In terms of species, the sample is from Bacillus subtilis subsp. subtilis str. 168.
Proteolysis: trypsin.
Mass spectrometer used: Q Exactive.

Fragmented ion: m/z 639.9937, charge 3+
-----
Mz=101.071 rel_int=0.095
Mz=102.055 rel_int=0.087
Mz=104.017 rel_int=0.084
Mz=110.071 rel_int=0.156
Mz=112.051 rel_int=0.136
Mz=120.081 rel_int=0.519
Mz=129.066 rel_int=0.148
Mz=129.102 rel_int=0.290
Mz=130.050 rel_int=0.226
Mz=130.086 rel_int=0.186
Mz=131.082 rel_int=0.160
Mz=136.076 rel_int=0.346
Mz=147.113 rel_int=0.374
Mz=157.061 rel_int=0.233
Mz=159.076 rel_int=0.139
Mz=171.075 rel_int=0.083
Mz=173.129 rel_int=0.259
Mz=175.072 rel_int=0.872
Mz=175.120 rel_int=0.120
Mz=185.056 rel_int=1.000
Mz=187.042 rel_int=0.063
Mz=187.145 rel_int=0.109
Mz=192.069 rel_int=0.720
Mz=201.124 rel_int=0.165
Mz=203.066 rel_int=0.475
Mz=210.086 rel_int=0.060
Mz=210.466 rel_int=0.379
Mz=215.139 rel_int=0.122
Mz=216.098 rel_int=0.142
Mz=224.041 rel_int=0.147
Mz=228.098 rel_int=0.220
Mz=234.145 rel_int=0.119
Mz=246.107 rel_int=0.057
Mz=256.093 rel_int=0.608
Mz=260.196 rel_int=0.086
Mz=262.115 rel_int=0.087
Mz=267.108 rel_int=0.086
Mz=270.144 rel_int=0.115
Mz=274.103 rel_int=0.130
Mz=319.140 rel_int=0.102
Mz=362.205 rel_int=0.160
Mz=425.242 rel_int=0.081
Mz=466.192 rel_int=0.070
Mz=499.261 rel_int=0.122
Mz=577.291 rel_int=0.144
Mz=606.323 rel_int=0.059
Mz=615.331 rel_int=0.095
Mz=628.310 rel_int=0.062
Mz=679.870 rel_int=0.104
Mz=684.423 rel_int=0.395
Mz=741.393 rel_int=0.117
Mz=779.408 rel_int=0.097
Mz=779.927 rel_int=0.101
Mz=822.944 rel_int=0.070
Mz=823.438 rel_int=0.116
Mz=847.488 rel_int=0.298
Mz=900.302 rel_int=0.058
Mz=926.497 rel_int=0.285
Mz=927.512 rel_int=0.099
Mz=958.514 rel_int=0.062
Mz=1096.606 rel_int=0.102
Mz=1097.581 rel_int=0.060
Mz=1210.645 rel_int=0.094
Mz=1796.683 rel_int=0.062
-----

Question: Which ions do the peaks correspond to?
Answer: [(101.071, "int(GA-CO)"), (102.055, "imm(E)"), (110.071, "imm(H)"), (120.081, "imm(F)"), (129.066, "int(GA)"), (129.102, "y1-H2O"), (130.086, "y1-NH3"), (131.082, "int(SA-CO)"), (147.113, "y1"), (159.076, "int(SA)"), (173.129, "int(SI-CO)"), (175.072, "a2"), (185.056, "b2-H2O"), (201.124, "int(SI)"), (203.066, "b2"), (216.098, "int(GAS)"), (234.145, "y2"), (246.107, "a3"), (256.093, "b3-H2O"), (267.108, "int(EH)"), (274.103, "b3"), (319.140, "int(FNG)"), (362.205, "y4"), (499.261, "y5"), (628.310, "y6"), (741.393, "y7"), (779.408, "y15++"), (822.944, "y16++"), (823.438, "y16++ iso1"), (926.497, "y9"), (1096.606, "y11"), (1210.645, "y12")]

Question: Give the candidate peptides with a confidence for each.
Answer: DSASSIFNGIGKIEHGASK (99%)

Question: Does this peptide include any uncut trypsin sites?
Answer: 1 found, after K12.

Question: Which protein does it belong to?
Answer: Iron-sulfur cluster assembly protein SufD (sufD, O32165), residues 325 to 343.